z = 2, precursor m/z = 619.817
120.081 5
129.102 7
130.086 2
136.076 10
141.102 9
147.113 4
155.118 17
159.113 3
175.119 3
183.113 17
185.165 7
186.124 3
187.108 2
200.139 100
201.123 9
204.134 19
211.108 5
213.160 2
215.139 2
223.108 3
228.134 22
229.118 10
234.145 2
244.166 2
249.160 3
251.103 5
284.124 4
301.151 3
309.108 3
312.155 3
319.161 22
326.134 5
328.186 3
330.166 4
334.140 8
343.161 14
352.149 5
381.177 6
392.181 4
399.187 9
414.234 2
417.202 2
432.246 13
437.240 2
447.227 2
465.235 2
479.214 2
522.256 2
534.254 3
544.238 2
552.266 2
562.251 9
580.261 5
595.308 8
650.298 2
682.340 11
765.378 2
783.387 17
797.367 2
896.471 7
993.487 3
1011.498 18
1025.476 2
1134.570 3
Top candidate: NIDITSYIDGK (prob. 0.99)
Formula: C54H87N13O20
Theoretical neutral mass: 1237.6190 Da
Intensity explained: 73%
Cleavages seen: 9 of 10
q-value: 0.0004
Order not fixed by the main ion series: N1-I2
Fragment assignments:
129.102  y(1)-H2O
130.086  y(1)-NH3
136.076  immonium Y
147.113  y(1)
186.124  y(2)-H2O
187.108  y(2)-NH3
200.139  a(2)
201.123  int(ID-CO)
204.134  y(2)
211.108  b(2)-NH3
215.139  int(IT)
223.108  int(SY-CO)
228.134  b(2)
229.118  int(ID)
251.103  int(SY)
301.151  y(3)-H2O
312.155  int(DIT-H2O)
319.161  y(3)
326.134  b(3)-NH3
330.166  int(DIT)
334.140  int(TSY-H2O)
343.161  b(3)
352.149  int(TSY)
392.181  int(YID)
414.234  y(4)-H2O
432.246  y(4)
465.235  int(ITSY)
479.214  int(SYID)
595.308  y(5)
682.340  y(6)
765.378  y(7)-H2O
783.387  y(7)
896.471  y(8)
993.487  y(9)-H2O
1011.498  y(9)

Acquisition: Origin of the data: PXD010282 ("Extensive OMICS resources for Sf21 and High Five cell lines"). Organisms in this study: Spodoptera frugiperda and Trichoplusia ni. The sample: strain: Sf21; material: cells; extract: tryptic peptides, high pH reversed-phase prefractionated; method: MaxQuant Andromeda peak list, HCD FTMS. The protease here was trypsin. Charge deconvolution was applied to those fragments whose charge was readable.